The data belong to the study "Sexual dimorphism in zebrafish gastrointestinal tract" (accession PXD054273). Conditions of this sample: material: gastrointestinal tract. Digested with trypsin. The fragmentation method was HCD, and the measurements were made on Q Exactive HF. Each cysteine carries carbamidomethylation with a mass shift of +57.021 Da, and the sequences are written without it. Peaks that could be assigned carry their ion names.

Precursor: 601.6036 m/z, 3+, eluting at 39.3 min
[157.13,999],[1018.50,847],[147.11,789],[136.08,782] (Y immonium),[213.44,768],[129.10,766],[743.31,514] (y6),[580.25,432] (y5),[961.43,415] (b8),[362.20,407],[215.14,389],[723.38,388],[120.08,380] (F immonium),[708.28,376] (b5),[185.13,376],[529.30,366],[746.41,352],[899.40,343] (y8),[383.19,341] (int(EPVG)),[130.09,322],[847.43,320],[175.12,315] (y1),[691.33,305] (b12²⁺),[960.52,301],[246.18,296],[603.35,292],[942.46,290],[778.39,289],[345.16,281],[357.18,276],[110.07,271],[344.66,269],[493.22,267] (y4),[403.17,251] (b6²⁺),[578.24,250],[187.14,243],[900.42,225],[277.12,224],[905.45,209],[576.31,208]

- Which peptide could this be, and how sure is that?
  N[+0.9840]RCFEPVGVYSASCR (fairly high, 95%)